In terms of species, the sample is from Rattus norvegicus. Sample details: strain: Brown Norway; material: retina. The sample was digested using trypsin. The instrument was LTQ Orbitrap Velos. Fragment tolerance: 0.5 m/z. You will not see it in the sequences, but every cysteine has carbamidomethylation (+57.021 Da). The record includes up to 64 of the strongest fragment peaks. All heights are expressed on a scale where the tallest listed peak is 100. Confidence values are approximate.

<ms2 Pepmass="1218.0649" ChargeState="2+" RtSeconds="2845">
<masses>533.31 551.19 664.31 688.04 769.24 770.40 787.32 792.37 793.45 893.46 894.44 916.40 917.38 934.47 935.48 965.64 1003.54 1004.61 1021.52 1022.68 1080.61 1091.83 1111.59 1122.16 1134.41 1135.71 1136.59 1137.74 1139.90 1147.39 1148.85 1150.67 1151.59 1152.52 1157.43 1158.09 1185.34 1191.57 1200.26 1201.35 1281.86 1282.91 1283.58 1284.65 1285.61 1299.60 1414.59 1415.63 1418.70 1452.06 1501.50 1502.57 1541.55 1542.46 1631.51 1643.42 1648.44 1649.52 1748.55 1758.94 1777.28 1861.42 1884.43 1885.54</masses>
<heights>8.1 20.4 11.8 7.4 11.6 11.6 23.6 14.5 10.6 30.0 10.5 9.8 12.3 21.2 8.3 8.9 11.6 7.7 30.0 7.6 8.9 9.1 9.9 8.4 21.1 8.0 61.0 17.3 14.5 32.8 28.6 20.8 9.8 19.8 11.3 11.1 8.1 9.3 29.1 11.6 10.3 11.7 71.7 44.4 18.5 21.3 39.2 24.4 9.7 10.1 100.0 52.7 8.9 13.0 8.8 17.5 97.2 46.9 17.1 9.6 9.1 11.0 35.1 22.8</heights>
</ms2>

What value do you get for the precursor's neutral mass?
Applying (m/z − 1.00728) × 2 yields 2434.115 Da.

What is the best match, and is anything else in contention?
AAAEGSSNVFSMFDQTQIQEFK (0.99)

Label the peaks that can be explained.
mz,ion
551.19,y4
664.31,y5
792.37,y6
893.46,y7
1136.59,y9
1283.58,y10
1501.50,y12
1648.44,y13
1111.59,y19²⁺
1147.39,y20²⁺
688.04,b8
787.32,b9
934.47,b10
1152.52,b12
1299.60,b13
1542.46,b15
533.31,y4-H2O
769.24,b9-H2O
770.40,b9-NH3
916.40,b10-H2O
917.38,b10-NH3
1134.41,b12-H2O
1135.71,b12-NH3
1003.54,y8-H2O or b11-H2O
1021.52,y8 or b11
1414.59,y11 or b14
894.44,y7+i
935.48,b10+i
1137.74,y9+i
1284.65,y10+i
1502.57,y12+i
1649.52,y13+i

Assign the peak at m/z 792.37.
m/z 792.37, ion y6, the last 6 residues (QIQEFK), charge 1+.

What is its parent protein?
Myosin regulatory light chain 11 (Myl11, P04466), residues 10 to 31.

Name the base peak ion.
At m/z 1501.50: y12, corresponding to the last 12 residues (SMFDQTQIQEFK), charge 1+.